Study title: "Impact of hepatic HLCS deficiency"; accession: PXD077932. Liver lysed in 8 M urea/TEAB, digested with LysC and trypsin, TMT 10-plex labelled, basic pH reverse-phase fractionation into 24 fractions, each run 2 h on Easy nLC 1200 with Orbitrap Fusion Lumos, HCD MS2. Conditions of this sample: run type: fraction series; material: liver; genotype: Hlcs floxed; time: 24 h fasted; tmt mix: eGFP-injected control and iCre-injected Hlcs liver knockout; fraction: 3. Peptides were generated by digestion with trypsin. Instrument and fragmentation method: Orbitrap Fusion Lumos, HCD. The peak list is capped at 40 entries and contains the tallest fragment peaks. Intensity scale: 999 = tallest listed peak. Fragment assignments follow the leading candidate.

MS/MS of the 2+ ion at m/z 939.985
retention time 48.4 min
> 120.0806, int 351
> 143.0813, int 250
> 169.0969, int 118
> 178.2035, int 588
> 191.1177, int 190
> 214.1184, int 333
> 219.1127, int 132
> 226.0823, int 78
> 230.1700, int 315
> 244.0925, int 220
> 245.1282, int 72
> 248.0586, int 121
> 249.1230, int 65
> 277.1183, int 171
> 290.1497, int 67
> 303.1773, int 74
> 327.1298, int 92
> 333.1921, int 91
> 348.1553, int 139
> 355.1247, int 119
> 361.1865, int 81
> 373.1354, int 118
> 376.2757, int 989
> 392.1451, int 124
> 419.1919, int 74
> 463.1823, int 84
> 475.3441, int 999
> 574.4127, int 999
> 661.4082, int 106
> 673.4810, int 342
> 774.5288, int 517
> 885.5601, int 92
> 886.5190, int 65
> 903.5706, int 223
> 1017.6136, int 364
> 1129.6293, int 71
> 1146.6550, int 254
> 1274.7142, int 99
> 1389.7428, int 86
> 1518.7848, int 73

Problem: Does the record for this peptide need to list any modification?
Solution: Yes; a TMT 6/10/11-plex tag on K15.

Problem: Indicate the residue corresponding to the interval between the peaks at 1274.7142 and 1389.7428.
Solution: Measured gap 115.0286 versus residue mass 115.0269: a match to aspartate (D).

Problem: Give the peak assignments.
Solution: 376.2757 [y1 +K[TMT6plex]], 475.3441 [y2 +V], 574.4127 [y3 +V], 673.4810 [y4 +V], 774.5288 [y5 +T], 903.5706 [y6 +E], 1017.6136 [y7 +N], 1146.6550 [y8 +E], 1274.7142 [y9 +Q], 1389.7428 [y10 +D], 1518.7848 [y11 +E], 143.0813 [b2 +AA], 214.1184 [b3 +A], 361.1865 [b4 +F], 885.5601 [y6-H2O], 1129.6293 [y8-NH3], 333.1921 [a4], 191.1177 [int AF-CO], 219.1127 [int AF], 244.0925 [int DQ], 249.1230 [int FE-CO], 277.1183 [int FE], 290.1497 [int AAF], 348.1553 [int AFE], 355.1247 [int EDQ-H2O], 373.1354 [int EDQ], 392.1451 [int FED], 419.1919 [int AAFE], 463.1823 [int AFED], 120.0806 [imm(F)], 230.1700 [cleaved tag]

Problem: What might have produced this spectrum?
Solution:
1. AAAFEDQENETVVVK[TMT6plex]	99%

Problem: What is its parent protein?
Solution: Talin-1 (Tln1, P26039), residues 2477 to 2491.

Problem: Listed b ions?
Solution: b2, b3 and b4.

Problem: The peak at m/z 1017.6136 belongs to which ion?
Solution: You are looking at y7 at m/z 1017.6136, which corresponds to the last 7 residues (NETVVVK), charge 1+.